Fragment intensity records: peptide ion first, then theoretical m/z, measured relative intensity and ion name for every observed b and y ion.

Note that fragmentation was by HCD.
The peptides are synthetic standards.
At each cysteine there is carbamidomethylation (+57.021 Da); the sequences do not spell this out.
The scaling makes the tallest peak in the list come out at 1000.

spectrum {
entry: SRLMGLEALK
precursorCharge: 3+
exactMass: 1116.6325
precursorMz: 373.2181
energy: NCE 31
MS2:
m/z 545.286 intensidad 1000 (b5)
m/z 460.277 intensidad 713 (y4)
m/z 147.113 intensidad 623 (y1)
m/z 357.224 intensidad 489 (b3)
m/z 630.382 intensidad 435 (y6)
m/z 331.234 intensidad 303 (y3)
m/z 260.197 intensidad 261 (y2)
m/z 658.370 intensidad 224 (b6)
m/z 315.695 intensidad 209 (y6^2)
m/z 244.140 intensidad 180 (b2)
m/z 488.265 intensidad 147 (b4)
m/z 573.361 intensidad 103 (y5)
m/z 230.642 intensidad 97 (y4^2)
m/z 273.147 intensidad 40 (b5^2)
m/z 429.729 intensidad 21 (b8^2)
m/z 166.121 intensidad 20 (y3^2)
m/z 761.423 intensidad 12 (y7)
m/z 858.450 intensidad 8 (b8)
m/z 515.807 intensidad 7 (y9^2)
m/z 787.413 intensidad 6 (b7)
m/z 179.116 intensidad 5 (b3^2)
m/z 329.689 intensidad 3 (b6^2)
}

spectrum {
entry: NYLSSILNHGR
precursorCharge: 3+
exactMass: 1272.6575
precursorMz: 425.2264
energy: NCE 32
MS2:
m/z 442.241 intensidad 1000 (y8^2)
m/z 596.326 intensidad 703 (y5)
m/z 483.242 intensidad 693 (y4)
m/z 498.783 intensidad 456 (y9^2)
m/z 355.209 intensidad 401 (y6^2)
m/z 398.725 intensidad 364 (y7^2)
m/z 796.442 intensidad 296 (y7)
m/z 883.474 intensidad 271 (y8)
m/z 369.199 intensidad 253 (y3)
m/z 278.114 intensidad 229 (b2)
m/z 709.410 intensidad 190 (y6)
m/z 232.140 intensidad 169 (y2)
m/z 175.119 intensidad 156 (y1)
m/z 298.667 intensidad 124 (y5^2)
m/z 580.315 intensidad 103 (y10^2)
m/z 391.198 intensidad 100 (b3)
m/z 185.103 intensidad 79 (y3^2)
m/z 242.125 intensidad 68 (y4^2)
m/z 478.230 intensidad 10 (b4)
m/z 550.280 intensidad 6 (b10^2)
m/z 565.262 intensidad 2 (b5)
}

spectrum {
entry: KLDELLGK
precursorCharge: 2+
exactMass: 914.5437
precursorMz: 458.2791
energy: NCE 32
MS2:
m/z 204.134 intensidad 1000 (y2)
m/z 787.456 intensidad 997 (y7)
m/z 674.372 intensidad 874 (y6)
m/z 147.113 intensidad 713 (y1)
m/z 317.218 intensidad 320 (y3)
m/z 559.345 intensidad 221 (y5)
m/z 430.302 intensidad 196 (y4)
m/z 712.424 intensidad 190 (b6)
m/z 599.340 intensidad 165 (b5)
m/z 769.445 intensidad 110 (b7)
m/z 242.186 intensidad 105 (b2)
m/z 357.213 intensidad 85 (b3)
m/z 486.256 intensidad 50 (b4)
m/z 300.174 intensidad 39 (b5^2)
m/z 394.232 intensidad 9 (y7^2)
}

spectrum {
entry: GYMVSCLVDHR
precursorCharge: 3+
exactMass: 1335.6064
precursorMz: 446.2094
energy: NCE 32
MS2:
m/z 312.178 intensidad 1000 (y2)
m/z 443.714 intensidad 706 (y7^2)
m/z 175.119 intensidad 627 (y1)
m/z 886.420 intensidad 582 (y7)
m/z 639.357 intensidad 457 (y5)
m/z 221.092 intensidad 437 (b2)
m/z 427.205 intensidad 411 (y3)
m/z 558.768 intensidad 341 (y9^2)
m/z 493.248 intensidad 317 (y8^2)
m/z 526.273 intensidad 277 (y4)
m/z 400.198 intensidad 262 (y6^2)
m/z 799.388 intensidad 227 (y6)
m/z 985.488 intensidad 85 (y8)
m/z 352.133 intensidad 66 (b3)
}

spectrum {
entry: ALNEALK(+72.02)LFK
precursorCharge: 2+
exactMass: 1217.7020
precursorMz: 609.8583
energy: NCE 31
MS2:
m/z 147.113 intensidad 1000 (y1)
m/z 1034.588 intensidad 990 (y8)
m/z 185.128 intensidad 841 (b2)
m/z 607.381 intensidad 610 (y4)
m/z 720.465 intensidad 556 (y5)
m/z 791.503 intensidad 551 (y6)
m/z 294.181 intensidad 483 (y2)
m/z 920.545 intensidad 368 (y7)
m/z 407.265 intensidad 325 (y3)
m/z 299.171 intensidad 319 (b3)
m/z 428.214 intensidad 234 (b4)
m/z 499.251 intensidad 91 (b5)
m/z 396.255 intensidad 82 (y6^2)
m/z 360.736 intensidad 55 (y5^2)
m/z 612.335 intensidad 54 (b6)
m/z 812.451 intensidad 11 (b7)
}

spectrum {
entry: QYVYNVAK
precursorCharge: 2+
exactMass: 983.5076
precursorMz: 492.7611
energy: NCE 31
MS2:
m/z 594.325 intensidad 1000 (y5)
m/z 147.113 intensidad 630 (y1)
m/z 218.150 intensidad 630 (y2)
m/z 693.393 intensidad 624 (y6)
m/z 431.261 intensidad 365 (y4)
m/z 317.218 intensidad 173 (y3)
m/z 347.200 intensidad 108 (y6^2)
m/z 856.456 intensidad 74 (y7)
m/z 391.198 intensidad 73 (b3)
m/z 292.129 intensidad 42 (b2)
m/z 668.304 intensidad 25 (b5)
m/z 554.261 intensidad 17 (b4)
m/z 297.666 intensidad 14 (y5^2)
m/z 216.134 intensidad 6 (y4^2)
m/z 838.409 intensidad 3 (b7)
}

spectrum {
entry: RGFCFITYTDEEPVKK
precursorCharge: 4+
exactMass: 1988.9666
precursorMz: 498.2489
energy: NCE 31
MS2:
m/z 668.297 intensidad 1000 (b5)
m/z 521.229 intensidad 888 (b4)
m/z 147.113 intensidad 717 (y1)
m/z 945.489 intensidad 637 (y8)
m/z 473.248 intensidad 512 (y8^2)
m/z 605.304 intensidad 503 (y10^2)
m/z 471.329 intensidad 443 (y4)
m/z 261.118 intensidad 239 (b4^2)
m/z 844.441 intensidad 218 (y7)
m/z 275.208 intensidad 197 (y2)
m/z 600.372 intensidad 171 (y5)
m/z 729.414 intensidad 167 (y6)
m/z 441.718 intensidad 125 (b7^2)
m/z 781.381 intensidad 123 (b6)
m/z 661.846 intensidad 120 (y11^2)
m/z 361.198 intensidad 97 (b3)
m/z 1209.600 intensidad 87 (y10)
m/z 1108.552 intensidad 79 (y9)
m/z 236.168 intensidad 50 (y4^2)
m/z 365.211 intensidad 35 (y6^2)
m/z 422.724 intensidad 30 (y7^2)
m/z 391.194 intensidad 18 (b6^2)
m/z 882.429 intensidad 17 (b7)
m/z 374.276 intensidad 7 (y3)
m/z 1146.540 intensidad 5 (b9)
}